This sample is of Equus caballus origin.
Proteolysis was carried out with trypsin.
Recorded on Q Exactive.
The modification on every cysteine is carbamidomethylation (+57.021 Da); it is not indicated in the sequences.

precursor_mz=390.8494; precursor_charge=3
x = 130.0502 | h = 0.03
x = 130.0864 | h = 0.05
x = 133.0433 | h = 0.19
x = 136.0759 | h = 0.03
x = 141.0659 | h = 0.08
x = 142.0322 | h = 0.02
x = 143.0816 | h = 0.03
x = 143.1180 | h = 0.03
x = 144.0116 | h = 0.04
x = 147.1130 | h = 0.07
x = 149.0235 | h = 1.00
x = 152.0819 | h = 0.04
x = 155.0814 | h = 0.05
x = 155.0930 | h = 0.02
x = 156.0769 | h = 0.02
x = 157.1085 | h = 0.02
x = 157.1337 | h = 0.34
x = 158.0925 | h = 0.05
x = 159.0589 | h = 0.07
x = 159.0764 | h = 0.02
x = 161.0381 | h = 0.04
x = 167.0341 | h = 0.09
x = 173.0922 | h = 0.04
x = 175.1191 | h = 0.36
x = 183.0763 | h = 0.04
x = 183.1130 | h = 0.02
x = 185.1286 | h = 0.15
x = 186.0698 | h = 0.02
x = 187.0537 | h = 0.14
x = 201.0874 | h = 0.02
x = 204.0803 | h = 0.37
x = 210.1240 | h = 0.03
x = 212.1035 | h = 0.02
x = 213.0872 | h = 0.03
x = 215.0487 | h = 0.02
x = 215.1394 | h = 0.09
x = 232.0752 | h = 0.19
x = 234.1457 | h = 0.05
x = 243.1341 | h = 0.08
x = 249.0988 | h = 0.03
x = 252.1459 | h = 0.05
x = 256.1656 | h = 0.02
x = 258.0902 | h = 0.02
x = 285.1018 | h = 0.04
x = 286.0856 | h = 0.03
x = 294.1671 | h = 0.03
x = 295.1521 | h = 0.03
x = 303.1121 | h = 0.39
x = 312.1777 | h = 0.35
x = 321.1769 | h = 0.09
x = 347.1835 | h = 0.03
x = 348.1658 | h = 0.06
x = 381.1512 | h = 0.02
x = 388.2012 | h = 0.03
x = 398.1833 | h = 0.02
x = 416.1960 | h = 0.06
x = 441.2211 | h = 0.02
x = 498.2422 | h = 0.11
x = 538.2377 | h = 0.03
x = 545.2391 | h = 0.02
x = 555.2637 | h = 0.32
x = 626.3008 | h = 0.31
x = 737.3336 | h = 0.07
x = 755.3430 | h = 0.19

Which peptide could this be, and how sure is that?
1. CAALEAGGEHR	99%

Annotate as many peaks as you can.
133.0433 a1, 143.0816 internal-AA, 157.1085 y1-H2O, 157.1337 internal-AL-CO, 158.0925 y1-NH3, 173.0922 internal-EA-CO, 175.1191 y1, 183.0763 internal-EA-H2O, 185.1286 internal-AL, 201.0874 internal-EA, 204.0803 a2, 215.1394 internal-LE-CO, 232.0752 b2, 243.1341 internal-LE, 256.1656 internal-AAL, 285.1018 b3-H2O, 294.1671 y2-H2O, 295.1521 y2-NH3, 303.1121 b3, 312.1777 y2, 381.1512 internal-GGEH, 388.2012 a4, 398.1833 b4-H2O, 416.1960 b4, 441.2211 y3, 498.2422 y4, 538.2377 y5-NH3, 545.2391 b5, 555.2637 y5, 626.3008 y6, 737.3336 y7-H2O, 755.3430 y7

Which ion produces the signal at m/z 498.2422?
mz=498.2422; ion=y4; description=the last 4 residues (GEHR), charge 1+

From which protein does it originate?
Endosialin (CD248, A0A3Q2HA78), residues 131 to 141.